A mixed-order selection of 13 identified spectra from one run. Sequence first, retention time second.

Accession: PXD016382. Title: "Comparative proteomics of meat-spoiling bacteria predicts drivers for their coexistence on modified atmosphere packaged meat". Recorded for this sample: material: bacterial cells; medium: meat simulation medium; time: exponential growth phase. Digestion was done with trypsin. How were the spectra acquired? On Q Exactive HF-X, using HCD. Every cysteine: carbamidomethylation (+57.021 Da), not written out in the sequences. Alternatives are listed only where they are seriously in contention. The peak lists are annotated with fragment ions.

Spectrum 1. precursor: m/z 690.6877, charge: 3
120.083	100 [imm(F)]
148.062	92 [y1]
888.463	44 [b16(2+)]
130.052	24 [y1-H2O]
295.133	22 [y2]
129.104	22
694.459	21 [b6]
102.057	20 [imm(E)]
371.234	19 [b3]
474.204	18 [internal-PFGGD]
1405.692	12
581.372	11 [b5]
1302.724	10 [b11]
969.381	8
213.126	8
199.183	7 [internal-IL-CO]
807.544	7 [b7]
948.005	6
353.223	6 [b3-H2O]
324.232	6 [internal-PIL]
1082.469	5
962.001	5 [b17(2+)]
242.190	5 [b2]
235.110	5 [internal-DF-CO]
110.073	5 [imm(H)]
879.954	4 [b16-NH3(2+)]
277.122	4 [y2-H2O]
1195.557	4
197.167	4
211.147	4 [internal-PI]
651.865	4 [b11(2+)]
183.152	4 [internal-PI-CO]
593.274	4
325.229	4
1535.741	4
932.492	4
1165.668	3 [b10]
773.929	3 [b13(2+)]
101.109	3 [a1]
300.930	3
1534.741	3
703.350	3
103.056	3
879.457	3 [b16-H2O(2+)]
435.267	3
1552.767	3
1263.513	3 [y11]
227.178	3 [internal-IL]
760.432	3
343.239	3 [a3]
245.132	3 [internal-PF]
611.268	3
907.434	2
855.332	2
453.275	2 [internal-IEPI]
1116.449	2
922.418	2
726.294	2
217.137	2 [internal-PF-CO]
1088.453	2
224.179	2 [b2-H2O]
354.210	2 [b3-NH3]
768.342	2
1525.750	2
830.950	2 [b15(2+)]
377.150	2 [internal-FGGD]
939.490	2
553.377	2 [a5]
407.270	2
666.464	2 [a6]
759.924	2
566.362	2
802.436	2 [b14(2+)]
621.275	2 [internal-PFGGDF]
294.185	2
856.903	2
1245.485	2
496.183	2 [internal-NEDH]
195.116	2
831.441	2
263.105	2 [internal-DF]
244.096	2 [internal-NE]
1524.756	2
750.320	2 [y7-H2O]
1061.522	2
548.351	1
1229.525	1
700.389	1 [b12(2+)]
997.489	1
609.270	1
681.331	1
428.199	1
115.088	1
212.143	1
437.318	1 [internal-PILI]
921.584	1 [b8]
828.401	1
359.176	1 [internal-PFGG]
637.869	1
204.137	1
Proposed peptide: KIEPILINEDHPFGGDFE (0.99)
Recorded at 54.1 min

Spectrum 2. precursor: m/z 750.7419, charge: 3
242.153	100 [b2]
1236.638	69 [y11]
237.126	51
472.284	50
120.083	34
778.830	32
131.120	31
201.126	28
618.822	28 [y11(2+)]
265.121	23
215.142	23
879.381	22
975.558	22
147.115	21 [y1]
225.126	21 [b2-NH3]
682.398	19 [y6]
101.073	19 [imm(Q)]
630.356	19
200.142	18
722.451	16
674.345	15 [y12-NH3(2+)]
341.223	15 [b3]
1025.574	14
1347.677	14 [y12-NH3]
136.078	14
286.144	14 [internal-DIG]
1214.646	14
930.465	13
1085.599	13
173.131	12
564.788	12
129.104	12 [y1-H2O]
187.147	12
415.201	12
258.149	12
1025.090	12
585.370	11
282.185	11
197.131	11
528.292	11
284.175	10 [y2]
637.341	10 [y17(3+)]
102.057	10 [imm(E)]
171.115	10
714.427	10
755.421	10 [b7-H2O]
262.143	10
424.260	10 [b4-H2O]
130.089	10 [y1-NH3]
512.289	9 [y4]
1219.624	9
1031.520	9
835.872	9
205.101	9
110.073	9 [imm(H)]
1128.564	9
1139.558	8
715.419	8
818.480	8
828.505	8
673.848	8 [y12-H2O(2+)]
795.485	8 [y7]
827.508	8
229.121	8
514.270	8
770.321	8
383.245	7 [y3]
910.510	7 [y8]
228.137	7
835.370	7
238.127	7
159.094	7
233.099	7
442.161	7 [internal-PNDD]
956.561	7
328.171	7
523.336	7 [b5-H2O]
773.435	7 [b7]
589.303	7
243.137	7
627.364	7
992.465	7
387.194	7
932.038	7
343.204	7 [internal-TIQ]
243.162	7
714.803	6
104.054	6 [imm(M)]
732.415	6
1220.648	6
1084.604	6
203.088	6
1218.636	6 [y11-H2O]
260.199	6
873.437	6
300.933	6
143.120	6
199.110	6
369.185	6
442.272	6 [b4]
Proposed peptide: LQVTVMTIQPNDDIGLEVHK (0.99)
Recorded at 56.4 min

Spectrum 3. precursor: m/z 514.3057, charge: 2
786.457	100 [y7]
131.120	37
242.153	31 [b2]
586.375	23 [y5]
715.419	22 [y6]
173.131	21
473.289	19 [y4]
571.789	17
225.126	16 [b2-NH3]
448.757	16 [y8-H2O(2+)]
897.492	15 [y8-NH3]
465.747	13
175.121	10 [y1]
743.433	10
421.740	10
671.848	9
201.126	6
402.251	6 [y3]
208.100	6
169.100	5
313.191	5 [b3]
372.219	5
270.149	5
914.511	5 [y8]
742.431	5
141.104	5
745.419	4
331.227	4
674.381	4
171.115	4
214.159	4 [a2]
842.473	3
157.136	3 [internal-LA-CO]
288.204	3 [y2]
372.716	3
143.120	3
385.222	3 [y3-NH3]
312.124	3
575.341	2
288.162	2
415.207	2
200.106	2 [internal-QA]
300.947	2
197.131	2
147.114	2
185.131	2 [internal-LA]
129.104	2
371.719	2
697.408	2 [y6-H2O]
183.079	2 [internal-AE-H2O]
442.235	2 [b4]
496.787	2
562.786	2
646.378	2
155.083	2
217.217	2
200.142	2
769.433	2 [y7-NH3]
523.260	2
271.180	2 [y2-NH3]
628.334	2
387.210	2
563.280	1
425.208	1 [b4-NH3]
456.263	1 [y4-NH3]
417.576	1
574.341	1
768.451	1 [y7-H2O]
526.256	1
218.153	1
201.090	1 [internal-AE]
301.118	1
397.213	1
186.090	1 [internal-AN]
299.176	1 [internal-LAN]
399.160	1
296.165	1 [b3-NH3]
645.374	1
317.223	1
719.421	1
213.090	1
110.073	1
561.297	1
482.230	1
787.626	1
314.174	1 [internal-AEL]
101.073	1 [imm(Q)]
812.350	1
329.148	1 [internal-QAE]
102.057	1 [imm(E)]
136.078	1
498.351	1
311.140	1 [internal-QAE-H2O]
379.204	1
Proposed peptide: LQAELANIR (0.99)
Recorded at 41.3 min

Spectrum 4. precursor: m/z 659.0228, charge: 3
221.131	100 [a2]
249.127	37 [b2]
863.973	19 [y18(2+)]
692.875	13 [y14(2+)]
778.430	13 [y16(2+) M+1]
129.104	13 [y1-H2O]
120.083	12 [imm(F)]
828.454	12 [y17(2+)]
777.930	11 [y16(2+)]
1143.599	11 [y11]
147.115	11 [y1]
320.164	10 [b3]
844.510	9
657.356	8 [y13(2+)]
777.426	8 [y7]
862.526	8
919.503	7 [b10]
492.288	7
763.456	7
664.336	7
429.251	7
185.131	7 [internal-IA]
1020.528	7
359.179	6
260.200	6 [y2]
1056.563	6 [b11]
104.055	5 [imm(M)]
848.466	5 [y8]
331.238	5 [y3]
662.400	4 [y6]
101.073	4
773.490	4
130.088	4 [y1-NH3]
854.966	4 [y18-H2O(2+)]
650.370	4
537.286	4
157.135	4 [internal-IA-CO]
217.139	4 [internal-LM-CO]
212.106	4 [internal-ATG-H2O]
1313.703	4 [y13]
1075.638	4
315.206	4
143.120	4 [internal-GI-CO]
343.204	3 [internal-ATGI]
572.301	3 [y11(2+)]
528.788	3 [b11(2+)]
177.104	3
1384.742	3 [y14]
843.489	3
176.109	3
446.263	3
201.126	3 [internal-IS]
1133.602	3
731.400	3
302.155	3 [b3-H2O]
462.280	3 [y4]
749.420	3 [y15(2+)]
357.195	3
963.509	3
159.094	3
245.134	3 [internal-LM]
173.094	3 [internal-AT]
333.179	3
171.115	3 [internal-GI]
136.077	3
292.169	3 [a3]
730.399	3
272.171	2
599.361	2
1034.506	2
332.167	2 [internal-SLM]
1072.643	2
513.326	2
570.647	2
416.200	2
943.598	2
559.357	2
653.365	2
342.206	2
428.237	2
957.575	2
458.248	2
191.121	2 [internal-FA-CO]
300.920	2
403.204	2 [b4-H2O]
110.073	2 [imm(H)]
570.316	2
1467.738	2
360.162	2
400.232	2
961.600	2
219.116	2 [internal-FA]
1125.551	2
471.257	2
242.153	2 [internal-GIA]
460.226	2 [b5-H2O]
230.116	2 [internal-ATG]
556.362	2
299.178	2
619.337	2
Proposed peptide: TFATGIAGISHAADSLMAIK (0.99)
Likely co-fragmented peptide: MNLILMGLPGAGK, 2+, precursor 657.88. Ions: 359.179 is b3; 429.251 is y5; 599.361 is y7; 730.399 is y8; 843.489 is y9
Recorded at 60.1 min

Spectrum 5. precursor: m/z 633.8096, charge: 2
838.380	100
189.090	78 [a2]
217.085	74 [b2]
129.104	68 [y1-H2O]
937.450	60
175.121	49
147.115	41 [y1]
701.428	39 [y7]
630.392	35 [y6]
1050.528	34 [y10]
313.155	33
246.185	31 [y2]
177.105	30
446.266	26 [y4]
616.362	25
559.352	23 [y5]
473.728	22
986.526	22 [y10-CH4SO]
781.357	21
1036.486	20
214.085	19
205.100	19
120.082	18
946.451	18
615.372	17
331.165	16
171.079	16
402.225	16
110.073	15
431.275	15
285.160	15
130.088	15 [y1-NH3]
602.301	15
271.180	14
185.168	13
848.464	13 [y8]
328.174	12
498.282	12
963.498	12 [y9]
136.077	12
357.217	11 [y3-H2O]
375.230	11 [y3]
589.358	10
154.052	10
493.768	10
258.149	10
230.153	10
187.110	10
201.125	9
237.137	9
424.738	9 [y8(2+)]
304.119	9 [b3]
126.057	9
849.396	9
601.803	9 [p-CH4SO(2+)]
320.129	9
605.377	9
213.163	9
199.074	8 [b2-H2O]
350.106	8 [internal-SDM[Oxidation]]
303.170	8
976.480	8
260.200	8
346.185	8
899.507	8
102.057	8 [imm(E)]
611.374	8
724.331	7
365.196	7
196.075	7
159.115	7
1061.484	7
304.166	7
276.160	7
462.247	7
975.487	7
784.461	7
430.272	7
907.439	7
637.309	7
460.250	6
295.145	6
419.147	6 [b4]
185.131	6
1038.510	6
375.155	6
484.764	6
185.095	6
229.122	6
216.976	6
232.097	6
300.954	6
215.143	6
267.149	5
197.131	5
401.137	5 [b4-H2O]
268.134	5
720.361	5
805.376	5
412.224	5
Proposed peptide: SESDM[Oxidation]AALAEVK (0.99)
Recorded at 35.6 min

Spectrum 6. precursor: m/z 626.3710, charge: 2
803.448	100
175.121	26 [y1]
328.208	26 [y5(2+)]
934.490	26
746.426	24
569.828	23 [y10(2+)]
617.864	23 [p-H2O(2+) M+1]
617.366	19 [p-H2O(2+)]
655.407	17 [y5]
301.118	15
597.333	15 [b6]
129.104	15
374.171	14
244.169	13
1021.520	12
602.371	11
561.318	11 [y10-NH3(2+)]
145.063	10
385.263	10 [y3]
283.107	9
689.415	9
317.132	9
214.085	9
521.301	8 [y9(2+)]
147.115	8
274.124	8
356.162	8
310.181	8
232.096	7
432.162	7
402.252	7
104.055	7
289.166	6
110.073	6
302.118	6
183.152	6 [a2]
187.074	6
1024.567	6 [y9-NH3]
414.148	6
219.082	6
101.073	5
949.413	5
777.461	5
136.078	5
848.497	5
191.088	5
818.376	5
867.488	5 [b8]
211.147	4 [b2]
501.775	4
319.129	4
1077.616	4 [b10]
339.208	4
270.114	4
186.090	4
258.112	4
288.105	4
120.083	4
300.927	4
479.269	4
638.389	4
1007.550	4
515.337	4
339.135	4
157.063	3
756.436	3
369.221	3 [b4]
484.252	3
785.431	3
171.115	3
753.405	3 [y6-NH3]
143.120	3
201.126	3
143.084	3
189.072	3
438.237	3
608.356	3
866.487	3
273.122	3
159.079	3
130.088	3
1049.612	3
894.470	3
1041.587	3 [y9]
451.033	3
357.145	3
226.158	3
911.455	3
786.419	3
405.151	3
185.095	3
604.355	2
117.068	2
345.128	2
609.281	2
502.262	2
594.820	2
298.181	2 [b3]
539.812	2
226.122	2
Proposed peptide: LPSALDNRPLR (0.99)
Likely co-fragmented peptide: SGSSMGGSSLLNR, 2+, precursor 626.81. Ions: 145.063 is b2; 232.096 is b3; 289.166 is y2; 319.129 is b4; 402.252 is y3; 515.337 is y4; 602.371 is y5; 746.426 is y7; 803.448 is y8; 934.490 is y9; 1021.520 is y10
Recorded at 37.6 min

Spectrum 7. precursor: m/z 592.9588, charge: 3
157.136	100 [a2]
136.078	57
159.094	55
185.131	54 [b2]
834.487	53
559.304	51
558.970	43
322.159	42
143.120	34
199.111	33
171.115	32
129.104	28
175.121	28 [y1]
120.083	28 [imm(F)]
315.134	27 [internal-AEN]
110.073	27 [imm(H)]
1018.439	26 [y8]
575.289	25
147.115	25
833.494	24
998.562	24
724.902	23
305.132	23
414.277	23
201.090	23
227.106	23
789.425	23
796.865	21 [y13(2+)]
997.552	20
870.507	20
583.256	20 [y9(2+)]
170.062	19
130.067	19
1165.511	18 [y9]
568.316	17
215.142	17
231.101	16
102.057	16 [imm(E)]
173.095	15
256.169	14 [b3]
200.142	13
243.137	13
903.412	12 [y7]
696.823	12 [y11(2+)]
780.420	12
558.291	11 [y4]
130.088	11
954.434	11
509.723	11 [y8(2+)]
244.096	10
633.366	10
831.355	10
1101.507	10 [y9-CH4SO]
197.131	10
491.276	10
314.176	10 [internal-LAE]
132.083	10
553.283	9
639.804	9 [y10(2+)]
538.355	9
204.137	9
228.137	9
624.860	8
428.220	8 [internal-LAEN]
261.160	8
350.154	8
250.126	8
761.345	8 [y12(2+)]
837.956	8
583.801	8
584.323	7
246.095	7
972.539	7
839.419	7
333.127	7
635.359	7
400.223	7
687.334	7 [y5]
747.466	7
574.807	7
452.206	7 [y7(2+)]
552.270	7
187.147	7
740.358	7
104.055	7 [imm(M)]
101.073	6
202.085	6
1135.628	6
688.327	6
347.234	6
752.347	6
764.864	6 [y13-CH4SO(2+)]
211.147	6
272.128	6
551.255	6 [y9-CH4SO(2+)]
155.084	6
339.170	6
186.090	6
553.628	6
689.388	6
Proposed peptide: ALAENLFDSEEHM[Oxidation]VR (0.90)
Recorded at 46.2 min

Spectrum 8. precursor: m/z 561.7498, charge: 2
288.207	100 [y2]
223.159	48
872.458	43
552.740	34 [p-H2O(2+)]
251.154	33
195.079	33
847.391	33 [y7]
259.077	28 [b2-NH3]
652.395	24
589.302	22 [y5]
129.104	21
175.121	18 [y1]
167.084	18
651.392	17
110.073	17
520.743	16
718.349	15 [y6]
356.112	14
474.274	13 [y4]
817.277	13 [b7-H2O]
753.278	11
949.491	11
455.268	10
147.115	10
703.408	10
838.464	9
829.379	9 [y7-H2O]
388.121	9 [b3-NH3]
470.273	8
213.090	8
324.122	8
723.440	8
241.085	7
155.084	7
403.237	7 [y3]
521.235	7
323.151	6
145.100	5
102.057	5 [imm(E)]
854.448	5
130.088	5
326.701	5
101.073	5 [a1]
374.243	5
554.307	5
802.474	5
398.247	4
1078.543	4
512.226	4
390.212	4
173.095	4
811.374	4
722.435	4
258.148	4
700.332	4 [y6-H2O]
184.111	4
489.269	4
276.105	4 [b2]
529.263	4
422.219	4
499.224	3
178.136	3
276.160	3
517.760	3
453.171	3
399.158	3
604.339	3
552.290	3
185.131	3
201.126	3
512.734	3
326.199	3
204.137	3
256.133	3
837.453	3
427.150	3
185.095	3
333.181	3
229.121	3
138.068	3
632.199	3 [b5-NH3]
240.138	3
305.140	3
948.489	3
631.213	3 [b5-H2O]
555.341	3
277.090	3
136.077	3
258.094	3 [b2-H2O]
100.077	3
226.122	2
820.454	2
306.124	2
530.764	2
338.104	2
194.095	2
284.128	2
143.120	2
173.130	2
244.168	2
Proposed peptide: QM[Oxidation]EEDADIR (0.99)
Recorded at 27.9 min

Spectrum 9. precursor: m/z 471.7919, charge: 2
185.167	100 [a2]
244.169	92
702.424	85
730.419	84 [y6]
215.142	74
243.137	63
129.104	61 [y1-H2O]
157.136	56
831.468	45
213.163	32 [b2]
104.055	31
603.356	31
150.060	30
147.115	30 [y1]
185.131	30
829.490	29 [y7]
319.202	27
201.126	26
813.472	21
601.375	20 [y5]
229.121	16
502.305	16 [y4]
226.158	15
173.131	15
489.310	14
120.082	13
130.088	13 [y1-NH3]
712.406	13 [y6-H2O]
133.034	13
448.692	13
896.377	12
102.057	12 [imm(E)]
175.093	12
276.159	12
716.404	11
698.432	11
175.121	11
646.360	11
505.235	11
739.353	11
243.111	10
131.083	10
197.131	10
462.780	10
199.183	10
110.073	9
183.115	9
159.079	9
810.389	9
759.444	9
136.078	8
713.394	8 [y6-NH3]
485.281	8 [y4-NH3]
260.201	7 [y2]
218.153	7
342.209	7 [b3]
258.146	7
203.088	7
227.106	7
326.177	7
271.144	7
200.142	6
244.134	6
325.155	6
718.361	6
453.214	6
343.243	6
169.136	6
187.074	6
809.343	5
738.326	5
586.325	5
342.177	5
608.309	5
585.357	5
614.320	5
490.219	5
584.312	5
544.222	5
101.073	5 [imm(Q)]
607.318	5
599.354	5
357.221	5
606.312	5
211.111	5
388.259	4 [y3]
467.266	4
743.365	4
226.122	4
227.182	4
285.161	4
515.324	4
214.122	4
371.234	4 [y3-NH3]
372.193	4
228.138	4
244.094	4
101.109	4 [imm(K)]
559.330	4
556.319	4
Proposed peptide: IVEVNQLK (0.99)
Likely co-fragmented peptide: IEVNGITAK, 2+, precursor 472.78. Ions: 218.153 is y2; 243.137 is b2; 319.202 is y3; 489.310 is y5; 603.356 is y6; 702.424 is y7; 831.468 is y8
Recorded at 36.8 min

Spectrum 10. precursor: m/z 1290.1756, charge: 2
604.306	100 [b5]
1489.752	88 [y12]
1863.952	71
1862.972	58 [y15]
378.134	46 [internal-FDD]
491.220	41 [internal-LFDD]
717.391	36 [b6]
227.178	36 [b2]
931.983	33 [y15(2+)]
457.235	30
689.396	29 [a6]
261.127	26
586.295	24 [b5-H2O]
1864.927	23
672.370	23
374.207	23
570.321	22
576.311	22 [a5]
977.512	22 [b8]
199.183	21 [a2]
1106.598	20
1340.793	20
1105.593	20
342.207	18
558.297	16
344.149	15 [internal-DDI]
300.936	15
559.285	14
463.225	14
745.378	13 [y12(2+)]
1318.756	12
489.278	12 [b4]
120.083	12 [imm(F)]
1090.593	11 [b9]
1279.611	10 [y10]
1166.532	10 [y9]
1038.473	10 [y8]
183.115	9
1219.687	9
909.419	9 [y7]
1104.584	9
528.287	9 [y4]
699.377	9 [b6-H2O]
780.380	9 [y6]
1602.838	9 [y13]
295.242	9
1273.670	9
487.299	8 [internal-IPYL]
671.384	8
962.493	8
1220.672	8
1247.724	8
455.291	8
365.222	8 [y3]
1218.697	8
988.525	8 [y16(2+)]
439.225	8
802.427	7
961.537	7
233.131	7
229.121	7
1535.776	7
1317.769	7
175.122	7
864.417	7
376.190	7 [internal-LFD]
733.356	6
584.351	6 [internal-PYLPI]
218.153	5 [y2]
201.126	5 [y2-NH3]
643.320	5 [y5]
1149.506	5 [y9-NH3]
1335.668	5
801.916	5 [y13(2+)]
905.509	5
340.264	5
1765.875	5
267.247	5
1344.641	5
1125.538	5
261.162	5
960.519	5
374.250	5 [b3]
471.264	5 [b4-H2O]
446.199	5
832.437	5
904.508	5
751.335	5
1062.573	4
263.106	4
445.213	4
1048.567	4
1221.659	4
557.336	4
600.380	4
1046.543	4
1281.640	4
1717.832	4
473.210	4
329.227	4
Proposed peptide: LLFDDIPYLPIIQEEHDYFAK (0.99)
Recorded at 66.8 min

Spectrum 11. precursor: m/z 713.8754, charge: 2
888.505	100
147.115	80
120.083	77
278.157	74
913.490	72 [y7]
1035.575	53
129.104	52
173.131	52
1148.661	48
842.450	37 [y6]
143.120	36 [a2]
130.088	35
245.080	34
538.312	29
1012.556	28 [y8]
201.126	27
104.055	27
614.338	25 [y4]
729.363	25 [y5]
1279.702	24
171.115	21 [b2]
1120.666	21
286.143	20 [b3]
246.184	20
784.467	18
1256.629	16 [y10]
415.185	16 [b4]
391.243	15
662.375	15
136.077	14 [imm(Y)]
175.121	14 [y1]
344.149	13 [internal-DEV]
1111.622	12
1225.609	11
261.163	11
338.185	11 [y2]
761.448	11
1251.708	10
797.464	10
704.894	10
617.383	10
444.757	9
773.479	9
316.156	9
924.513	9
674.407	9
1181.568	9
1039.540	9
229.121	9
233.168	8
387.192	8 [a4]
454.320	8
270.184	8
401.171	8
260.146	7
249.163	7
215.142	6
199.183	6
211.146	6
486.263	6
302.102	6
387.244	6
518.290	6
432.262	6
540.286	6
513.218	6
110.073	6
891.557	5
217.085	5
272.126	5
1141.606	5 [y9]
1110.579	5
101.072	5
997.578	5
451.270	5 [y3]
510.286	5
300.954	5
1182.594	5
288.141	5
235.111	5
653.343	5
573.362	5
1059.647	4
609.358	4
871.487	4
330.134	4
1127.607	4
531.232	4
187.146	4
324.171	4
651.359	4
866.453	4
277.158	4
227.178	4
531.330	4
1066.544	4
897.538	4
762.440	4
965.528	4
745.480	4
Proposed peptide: GIDEVALDYIYR (0.99)
Recorded at 56.5 min

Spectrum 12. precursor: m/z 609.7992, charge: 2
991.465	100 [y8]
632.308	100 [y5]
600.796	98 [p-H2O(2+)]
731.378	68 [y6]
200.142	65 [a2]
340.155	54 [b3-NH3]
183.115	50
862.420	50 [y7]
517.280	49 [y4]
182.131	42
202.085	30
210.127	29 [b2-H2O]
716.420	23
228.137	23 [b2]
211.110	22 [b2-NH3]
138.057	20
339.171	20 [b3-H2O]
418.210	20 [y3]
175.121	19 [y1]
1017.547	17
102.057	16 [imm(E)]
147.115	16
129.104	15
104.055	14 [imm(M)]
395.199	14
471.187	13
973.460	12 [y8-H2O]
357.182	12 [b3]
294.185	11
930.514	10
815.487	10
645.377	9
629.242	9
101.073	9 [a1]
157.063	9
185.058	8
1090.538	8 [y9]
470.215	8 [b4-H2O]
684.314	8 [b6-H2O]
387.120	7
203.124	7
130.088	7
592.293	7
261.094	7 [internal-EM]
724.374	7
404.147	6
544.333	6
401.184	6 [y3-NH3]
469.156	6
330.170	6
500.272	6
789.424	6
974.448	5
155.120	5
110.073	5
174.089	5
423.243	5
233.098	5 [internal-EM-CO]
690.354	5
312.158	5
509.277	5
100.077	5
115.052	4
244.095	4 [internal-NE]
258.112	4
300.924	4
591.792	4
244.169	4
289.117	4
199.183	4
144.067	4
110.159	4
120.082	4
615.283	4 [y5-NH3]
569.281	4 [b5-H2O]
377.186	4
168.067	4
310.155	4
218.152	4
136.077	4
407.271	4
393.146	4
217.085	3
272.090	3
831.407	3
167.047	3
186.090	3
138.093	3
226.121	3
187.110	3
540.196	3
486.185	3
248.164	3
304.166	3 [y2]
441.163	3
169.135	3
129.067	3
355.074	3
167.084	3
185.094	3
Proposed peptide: QVEMVDVNER (0.99)
Likely co-fragmented peptide: SNSDVATHIFK, 2+, precursor 609.82. Ions: 147.115 is y1; 202.085 is b2; 289.117 is b3; 294.185 is y2; 404.147 is b4; 407.271 is y3; 544.333 is y4; 645.377 is y5; 716.420 is y6; 815.487 is y7; 930.514 is y8; 1017.547 is y9
Recorded at 37.3 min

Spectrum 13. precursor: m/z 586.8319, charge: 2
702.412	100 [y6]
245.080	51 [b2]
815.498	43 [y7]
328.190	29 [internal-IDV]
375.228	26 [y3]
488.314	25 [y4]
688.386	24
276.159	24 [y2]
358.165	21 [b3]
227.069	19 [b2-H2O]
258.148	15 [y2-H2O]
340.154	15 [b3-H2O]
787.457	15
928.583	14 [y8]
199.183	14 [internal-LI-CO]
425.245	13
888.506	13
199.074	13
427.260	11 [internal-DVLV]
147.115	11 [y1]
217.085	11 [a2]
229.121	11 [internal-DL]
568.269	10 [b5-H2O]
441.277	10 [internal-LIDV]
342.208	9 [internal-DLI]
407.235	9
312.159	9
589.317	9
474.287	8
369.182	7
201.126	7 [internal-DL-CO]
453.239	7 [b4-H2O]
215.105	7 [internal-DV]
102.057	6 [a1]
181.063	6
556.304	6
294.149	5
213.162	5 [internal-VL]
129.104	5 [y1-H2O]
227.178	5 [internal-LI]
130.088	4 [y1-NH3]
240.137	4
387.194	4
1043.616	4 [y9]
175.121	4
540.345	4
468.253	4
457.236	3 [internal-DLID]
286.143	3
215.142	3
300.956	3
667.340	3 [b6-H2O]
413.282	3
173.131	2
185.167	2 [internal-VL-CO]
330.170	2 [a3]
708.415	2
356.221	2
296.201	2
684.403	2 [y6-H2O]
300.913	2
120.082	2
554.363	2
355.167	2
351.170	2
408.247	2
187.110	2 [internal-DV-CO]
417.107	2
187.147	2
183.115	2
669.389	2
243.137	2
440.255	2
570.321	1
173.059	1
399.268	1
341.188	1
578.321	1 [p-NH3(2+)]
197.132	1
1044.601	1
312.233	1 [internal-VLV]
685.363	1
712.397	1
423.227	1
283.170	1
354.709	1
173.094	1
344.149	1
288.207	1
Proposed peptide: EDLIDVLVEK (0.99)
Likely co-fragmented peptide: GDLTVVDWLR, 2+, precursor 587.32. Ions: 173.059 is b2; 175.121 is y1; 286.143 is b3; 288.207 is y2; 387.194 is b4; 474.287 is y3; 589.317 is y4; 688.386 is y5; 787.457 is y6; 888.506 is y7
Recorded at 59.0 min